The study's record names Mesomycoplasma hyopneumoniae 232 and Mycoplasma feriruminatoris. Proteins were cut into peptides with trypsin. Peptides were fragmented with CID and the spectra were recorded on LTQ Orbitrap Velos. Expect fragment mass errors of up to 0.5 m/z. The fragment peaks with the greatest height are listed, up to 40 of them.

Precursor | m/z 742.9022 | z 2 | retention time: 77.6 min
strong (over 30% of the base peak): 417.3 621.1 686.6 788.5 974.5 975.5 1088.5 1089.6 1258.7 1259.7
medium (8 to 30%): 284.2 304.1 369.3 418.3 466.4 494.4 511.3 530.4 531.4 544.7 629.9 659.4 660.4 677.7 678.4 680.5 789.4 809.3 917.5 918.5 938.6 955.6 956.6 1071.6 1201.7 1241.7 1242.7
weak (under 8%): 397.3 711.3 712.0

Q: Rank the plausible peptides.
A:
* ILGLNGEEEIIER (confidence 99%)

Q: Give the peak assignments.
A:
304.1 → y2
417.3 → y3
530.4 → y4
659.4 → y5
788.5 → y6
917.5 → y7
974.5 → y8
1088.5 → y9
544.7 → y9^2
1201.7 → y10
1258.7 → y11
629.9 → y11^2
686.6 → y12^2
284.2 → b3
397.3 → b4
511.3 → b5
955.6 → b9
956.6 → y8-H2O
1071.6 → y9-NH3
1241.7 → y11-NH3
494.4 → b5-NH3
680.5 → b7-NH3
938.6 → b9-NH3
369.3 → a4
418.3 → y3+i
531.4 → y4+i
660.4 → y5+i
789.4 → y6+i
918.5 → y7+i
975.5 → y8+i
1089.6 → y9+i
1242.7 → y11-NH3+i
1259.7 → y11+i

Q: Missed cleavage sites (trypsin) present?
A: No site was missed.

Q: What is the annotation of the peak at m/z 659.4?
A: Ion: y5. m/z: 659.4. Corresponds to the last 5 residues (EIIER), charge 1+.

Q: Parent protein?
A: DUF1410 domain-containing protein (mhp446, Q600K9, Mesomycoplasma hyopneumoniae), residues 797 to 809.